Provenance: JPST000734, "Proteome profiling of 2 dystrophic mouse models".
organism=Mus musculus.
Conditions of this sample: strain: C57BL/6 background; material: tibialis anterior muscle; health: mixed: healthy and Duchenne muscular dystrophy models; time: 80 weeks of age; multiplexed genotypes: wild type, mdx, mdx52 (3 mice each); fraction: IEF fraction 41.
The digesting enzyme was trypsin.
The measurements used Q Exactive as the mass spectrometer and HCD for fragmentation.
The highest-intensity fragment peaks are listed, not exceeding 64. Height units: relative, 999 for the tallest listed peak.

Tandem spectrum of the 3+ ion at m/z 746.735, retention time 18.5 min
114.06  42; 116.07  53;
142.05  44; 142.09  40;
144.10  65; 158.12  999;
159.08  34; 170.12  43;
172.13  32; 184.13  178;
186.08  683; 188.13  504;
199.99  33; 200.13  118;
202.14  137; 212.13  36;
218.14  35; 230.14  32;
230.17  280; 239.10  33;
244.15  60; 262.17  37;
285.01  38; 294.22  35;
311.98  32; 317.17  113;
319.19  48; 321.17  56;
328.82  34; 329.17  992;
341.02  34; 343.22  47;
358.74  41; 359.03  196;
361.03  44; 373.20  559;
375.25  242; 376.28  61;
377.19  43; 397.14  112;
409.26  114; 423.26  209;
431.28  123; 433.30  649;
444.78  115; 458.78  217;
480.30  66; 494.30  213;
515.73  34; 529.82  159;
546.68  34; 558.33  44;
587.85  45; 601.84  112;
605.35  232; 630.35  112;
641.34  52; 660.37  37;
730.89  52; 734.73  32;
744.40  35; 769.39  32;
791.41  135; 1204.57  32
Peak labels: y1 +K(tmt) at 376.28, y2 +G at 433.30, y4 +GD at 605.35, y6 +GE at 791.41, b1²⁺ +(tmt)-K(tmt) at 294.22, b2²⁺ +E at 358.74, b3²⁺ +E at 423.26, b4²⁺ +A at 458.78, b5²⁺ +A at 494.30, b6²⁺ +A at 529.82, b7²⁺ +G at 558.33, b8²⁺ +S at 601.84, b9²⁺ +G at 630.35, b12-NH3²⁺ at 744.40, whole tag at 230.17
Interpretation: (tmt)-K(tmt)EEAAAGSGSTGEGDGK(tmt), high, 99%
Mods: a TMT 6/10/11-plex tag on the N-terminus, a TMT 6/10/11-plex tag on K1 and a TMT 6/10/11-plex tag on K17
Elemental formula: C84[13C]12H159N22[15N]3O35
Calculated monoisotopic mass: 2237.1744 Da
Explained intensity: 28%
Backbone bonds with an ion: 13 of 16
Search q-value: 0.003
Protein: 26S proteasome non-ATPase regulatory subunit 3 (Psmd3, P14685)
Position in protein: 36-52
Organism: Mus musculus
Observed mass: 2237.183 Da
Specificity: one end was not made by the enzyme